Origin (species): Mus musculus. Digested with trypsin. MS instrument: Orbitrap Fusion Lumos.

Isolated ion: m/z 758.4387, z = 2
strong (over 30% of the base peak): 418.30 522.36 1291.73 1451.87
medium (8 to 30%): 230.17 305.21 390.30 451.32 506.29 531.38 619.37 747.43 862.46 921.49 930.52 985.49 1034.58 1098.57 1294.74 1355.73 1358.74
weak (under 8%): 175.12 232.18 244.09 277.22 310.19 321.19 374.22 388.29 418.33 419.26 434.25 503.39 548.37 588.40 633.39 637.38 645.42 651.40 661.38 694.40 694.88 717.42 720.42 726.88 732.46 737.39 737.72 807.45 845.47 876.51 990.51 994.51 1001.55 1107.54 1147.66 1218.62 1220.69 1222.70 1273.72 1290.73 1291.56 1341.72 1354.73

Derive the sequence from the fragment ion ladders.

The precursor, m/z 758.4387 with charge state 2+, has neutral mass 1514.863 Da.

y ions: C-terminus first, starting mass water plus a proton (19.018):
y1 451.32: +432.30 = K(+304.21)
y2 522.36: +71.04 = A
y3 637.38: +115.02 = D
y? 985.49: +348.11 = residues not identified by this step
y? 1098.57: +113.08 = L/I
The last y ion falls 417.30 short of MH+, which corresponds to L/I with the terminal +304.21

b series read N-terminus first; origin at a proton (1.007):
b1 418.30: +417.29 = L/I with the terminal +304.21
b2 531.38: +113.08 = L/I
b3 588.40: +57.02 = G
b4 645.42: +57.02 = G
b5 732.46: +87.04 = S
b7 994.51: +262.05 = possibly D + M(+15.99)
MH+ - H2O - last b ion: 503.35 = possibly A + K(+304.21)

Between the cleavages of b 732.46 and y 637.38, by the precursor mass: 147.04 = M(+15.99)

It matches [TMTpro]-IIGGSM[Oxidation]DAK[TMTpro], which is 1514.862 Da by calculation. The ladders do not distinguish L from I.

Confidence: secure, 99%
Fragment matches: 305.21 -> cleaved tag, 390.30 -> a1, 418.30 -> b1, 451.32 -> y1, 503.39 -> a2, 522.36 -> y2, 531.38 -> b2, 588.40 -> b3, 619.37 -> y3-18, 637.38 -> y3, 645.42 -> b4, 720.42 -> y4-64, 732.46 -> b5, 807.45 -> y5-64, 921.49 -> y7-64, 930.52 -> b7-64, 985.49 -> y7, 994.51 -> b7, 1001.55 -> b8-64, 1034.58 -> y8-64, 1098.57 -> y8